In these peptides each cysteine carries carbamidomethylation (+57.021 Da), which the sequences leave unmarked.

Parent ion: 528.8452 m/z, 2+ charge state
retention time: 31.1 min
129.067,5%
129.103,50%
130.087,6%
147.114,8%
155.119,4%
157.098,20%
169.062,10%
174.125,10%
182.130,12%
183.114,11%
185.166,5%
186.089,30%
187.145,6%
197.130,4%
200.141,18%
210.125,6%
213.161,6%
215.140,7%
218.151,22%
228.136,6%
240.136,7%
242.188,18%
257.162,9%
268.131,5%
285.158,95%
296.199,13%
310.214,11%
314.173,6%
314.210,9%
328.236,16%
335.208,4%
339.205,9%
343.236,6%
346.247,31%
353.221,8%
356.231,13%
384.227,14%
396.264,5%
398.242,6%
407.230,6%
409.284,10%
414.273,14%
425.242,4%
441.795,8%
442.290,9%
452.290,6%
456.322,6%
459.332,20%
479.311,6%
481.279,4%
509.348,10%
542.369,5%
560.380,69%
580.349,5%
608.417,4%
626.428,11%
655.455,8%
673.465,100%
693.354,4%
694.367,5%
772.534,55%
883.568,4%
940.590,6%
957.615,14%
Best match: VGQVITIKAK (confident, 99%)
Monoisotopic mass: 1055.6703 Da
Precursor mass error: +5.3 ppm
Intensity explained: 82%
Cleavages seen: 9 of 9
Protein match: Acetyl-coenzyme A thioesterase (ACOT12, Q8WYK0)
Position in protein: 67-76
Taxon: Homo sapiens
Observed mass: 1055.676 Da
Annotation:
129.067,5% <?>
129.103,50% <a2>
130.087,6% <y1-NH3>
147.114,8% <y1>
155.119,4% <?>
157.098,20% <b2>
169.062,10% <?>
174.125,10% <?>
182.130,12% <?>
183.114,11% <?>
185.166,5% <internal-VI-CO>
186.089,30% <internal-GQ>
187.145,6% <internal-IT-CO>
197.130,4% <internal-IT-H2O>
200.141,18% <y2-H2O>
210.125,6% <?>
213.161,6% <internal-VI>
215.140,7% <internal-IT>
218.151,22% <y2>
228.136,6% <internal-QV>
240.136,7% <?>
242.188,18% <internal-IK>
257.162,9% <a3>
268.131,5% <b3-NH3>
285.158,95% <b3>
296.199,13% <internal-VIT-H2O>
310.214,11% <?>
314.173,6% <?>
314.210,9% <internal-VIT>
328.236,16% <y3-H2O>
335.208,4% <?>
339.205,9% <?>
343.236,6% <internal-TIK>
346.247,31% <y3>
353.221,8% <?>
356.231,13% <a4>
384.227,14% <b4>
396.264,5% <?>
398.242,6% <internal-GQVI>
407.230,6% <?>
409.284,10% <?>
414.273,14% <internal-TIKA>
425.242,4% <?>
441.795,8% <y8-H2O++>
442.290,9% <y8-NH3++>
452.290,6% <?>
456.322,6% <internal-ITIK>
459.332,20% <y4>
479.311,6% <y9++>
481.279,4% <?>
509.348,10% <?>
542.369,5% <y5-H2O>
560.380,69% <y5>
580.349,5% <b6-H2O>
608.417,4% <?>
626.428,11% <?>
655.455,8% <y6-H2O>
673.465,100% <y6>
693.354,4% <?>
694.367,5% <?>
772.534,55% <y7>
883.568,4% <y8-NH3>
940.590,6% <y9-NH3>
957.615,14% <y9>

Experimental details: The biological material was derived from Homo sapiens. Digestion of the proteins employed trypsin. The method of fragmentation was HCD.